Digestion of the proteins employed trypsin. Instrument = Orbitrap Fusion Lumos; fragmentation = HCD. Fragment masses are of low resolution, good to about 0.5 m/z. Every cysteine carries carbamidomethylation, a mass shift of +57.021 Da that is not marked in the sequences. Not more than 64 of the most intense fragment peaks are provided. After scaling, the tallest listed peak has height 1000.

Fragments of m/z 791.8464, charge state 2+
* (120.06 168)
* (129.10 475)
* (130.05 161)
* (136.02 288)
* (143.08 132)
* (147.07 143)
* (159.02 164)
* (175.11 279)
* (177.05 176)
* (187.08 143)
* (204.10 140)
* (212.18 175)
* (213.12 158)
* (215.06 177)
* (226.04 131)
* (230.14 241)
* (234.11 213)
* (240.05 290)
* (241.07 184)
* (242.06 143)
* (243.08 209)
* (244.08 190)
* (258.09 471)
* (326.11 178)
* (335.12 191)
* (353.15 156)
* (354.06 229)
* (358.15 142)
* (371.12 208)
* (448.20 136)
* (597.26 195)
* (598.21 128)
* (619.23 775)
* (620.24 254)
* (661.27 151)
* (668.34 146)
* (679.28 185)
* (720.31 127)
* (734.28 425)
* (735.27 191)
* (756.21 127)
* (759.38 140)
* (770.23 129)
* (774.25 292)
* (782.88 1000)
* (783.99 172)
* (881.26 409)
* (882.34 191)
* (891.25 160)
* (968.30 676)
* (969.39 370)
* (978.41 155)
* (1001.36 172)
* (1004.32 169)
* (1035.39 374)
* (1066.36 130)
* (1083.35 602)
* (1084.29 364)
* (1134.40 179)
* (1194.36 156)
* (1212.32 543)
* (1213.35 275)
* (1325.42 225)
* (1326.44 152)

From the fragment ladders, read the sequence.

The neutral mass of the precursor (m/z 791.8464, 2+) is 1581.678 Da.

Reading the y ions from the C-terminus, with water plus a proton (19.018) as the start:
y1 175.11: +156.09 = R
y2 335.12: +160.01 = C(+57.02)
y3 448.20: +113.08 = L/I
y5 619.23: +171.03 = a gap that may be G + N (this step gives no order)
y6 734.28: +115.05 = D
y7 881.26: +146.98 = F
y8 968.30: +87.04 = S
y9 1083.35: +115.05 = D
y10 1212.32: +128.97 = E
y11 1325.42: +113.10 = L/I
Whole peptide (MH+) minus the last y ion: 257.27 = a gap that may be A + W, or C(+57.02) + P, or E + K/Q, or R + T (this step gives no order)

We read the b series from the N-terminus, starting from a proton (1.007):
b2 258.09: +257.08 = a gap that may be A + W, or C(+57.02) + P, or E + K/Q, or R + T (this step gives no order)
b3 371.12: +113.03 = L/I

The steps fix <257.08>LEDSFD<171.03>LCR, where a mass stands for residues that they leave open. I and L are not distinguished.

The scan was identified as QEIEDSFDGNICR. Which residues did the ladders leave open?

257.08 = QE (calculated 257.101)
171.03 = GN (calculated 171.064)
The whole peptide comes to 1581.673 Da, against 1581.678 measured.

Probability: 99%
Ions assigned:
mz,ion
782.88,prec-H2O++
619.23,y5
968.30,y8
1083.35,y9
1212.32,y10
258.09,b2
734.28,y6
881.26,y7
969.39,y8 isotope
1084.29,y9 isotope
240.05,b2-H2O
175.11,y1
1213.35,y10 isotope
620.24,y5 isotope
230.14,a2
354.06,b3-NH3
1325.42,y11
371.12,b3
597.26,b5-H2O
335.12,y2
735.27,y6 isotope
882.34,y7 isotope
1004.32,b9-NH3
120.06,immonium F
1194.36,y10-H2O
353.15,b3-H2O
1326.44,y11 isotope
448.20,y3
1066.36,y9-NH3